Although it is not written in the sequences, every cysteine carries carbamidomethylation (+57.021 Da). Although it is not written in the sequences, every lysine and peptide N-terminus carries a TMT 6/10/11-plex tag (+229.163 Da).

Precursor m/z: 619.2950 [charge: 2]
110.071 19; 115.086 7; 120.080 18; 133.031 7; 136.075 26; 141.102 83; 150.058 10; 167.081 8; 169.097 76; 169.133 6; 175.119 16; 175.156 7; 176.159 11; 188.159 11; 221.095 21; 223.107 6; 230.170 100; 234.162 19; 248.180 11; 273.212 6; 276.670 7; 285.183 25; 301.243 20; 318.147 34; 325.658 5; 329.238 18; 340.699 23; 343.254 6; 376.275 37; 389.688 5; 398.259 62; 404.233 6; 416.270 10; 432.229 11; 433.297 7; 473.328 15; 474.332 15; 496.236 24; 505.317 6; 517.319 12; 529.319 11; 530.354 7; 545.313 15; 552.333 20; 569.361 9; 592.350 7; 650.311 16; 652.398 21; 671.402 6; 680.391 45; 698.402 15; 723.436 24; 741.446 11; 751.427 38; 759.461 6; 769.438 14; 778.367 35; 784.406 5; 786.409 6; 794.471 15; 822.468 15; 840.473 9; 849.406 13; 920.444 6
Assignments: y1 = 150.058, y2 = 221.095, cleaved tag = 230.170, a1 = 301.243, y3 = 318.147, b1 = 329.238, b2-98 = 398.259, b2 = 496.236, b4-98 = 552.333, b4 = 650.311, b5-98 = 680.391, b6-98 = 751.427, b5 = 778.367, b7-98 = 822.468, b6 = 849.406, b7 = 920.444
ID: VS(ph)PGQAAPAM, probability 99%
Theoretical neutral mass: 1236.5777 Da
Precursor mass error: -1.8 ppm
Cleavages seen: 8 of 9
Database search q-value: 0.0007
Protein: Tonsoku-like protein (TONSL, Q96HA7)
Position in protein: 718-727
Organism: Homo sapiens
Peptide ends: one end was not made by the enzyme
Residues whose order the peaks leave open: P3-G4

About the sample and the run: In terms of species, the sample is from Homo sapiens. The enzyme used for digestion was trypsin. Instrument for these spectra: Q Exactive.